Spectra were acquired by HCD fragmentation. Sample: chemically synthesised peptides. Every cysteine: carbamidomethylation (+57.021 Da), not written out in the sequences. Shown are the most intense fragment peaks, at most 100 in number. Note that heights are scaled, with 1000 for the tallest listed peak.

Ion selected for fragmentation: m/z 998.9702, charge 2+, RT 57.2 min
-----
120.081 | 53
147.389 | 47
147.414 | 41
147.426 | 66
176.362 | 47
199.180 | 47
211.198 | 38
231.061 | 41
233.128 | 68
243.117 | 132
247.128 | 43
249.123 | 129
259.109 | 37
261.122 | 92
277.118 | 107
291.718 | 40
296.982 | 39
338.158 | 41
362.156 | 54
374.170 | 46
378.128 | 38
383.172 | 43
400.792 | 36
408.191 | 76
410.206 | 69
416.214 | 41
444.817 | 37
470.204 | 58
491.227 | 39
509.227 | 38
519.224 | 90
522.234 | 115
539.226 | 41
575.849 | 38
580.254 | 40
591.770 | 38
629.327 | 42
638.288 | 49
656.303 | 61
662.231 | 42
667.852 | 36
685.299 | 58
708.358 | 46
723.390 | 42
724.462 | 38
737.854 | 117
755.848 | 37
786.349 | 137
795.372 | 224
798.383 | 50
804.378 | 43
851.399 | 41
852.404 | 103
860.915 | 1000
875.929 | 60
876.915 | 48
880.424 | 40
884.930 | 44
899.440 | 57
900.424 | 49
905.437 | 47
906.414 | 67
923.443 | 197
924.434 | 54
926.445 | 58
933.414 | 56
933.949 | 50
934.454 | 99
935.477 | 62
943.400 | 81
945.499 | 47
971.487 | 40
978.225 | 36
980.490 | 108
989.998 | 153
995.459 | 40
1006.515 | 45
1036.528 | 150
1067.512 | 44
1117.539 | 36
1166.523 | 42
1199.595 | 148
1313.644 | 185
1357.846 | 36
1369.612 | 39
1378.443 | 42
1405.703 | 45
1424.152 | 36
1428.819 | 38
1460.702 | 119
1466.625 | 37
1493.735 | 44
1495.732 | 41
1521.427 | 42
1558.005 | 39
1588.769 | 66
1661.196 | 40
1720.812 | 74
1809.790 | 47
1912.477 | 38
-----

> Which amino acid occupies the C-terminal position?
Leucine or isoleucine [L/I].

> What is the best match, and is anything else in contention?
EFPYFNYIQSKAFDDL - 99%

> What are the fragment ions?
247.13,y2
362.16,y3
509.23,y4
580.25,y5
708.36,y6
923.44,y8
1036.53,y9
1199.60,y10
1313.64,y11
1460.70,y12
1720.81,y14
860.92,y14^2
934.45,y15^2
277.12,b2
374.17,b3
933.41,b15^2
905.44,y8-H2O
906.41,y8-NH3
852.40,y14-NH3^2
259.11,b2-H2O
519.22,b4-H2O
943.40,b7-H2O
249.12,a2
231.06,int DD
233.13,int PY-CO
261.12,int PY
378.13,int FDD
408.19,int FPY
522.23,int PYFN
685.30,int PYFNY
798.38,int PYFNYI
120.08,imm(F)

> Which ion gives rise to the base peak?
m/z 860.915 is labelled y14^2, which refers to the last 14 residues (PYFNYIQSKAFDDL), charge 2+.

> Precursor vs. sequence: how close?
Since the calculated m/z is 998.9700, the error works out to +0.2 ppm.

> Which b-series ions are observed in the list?
b2, b3 and b15.

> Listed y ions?
y2, y3, y4, y5, y6, y8, y9, y10, y11, y12, y14 and y15.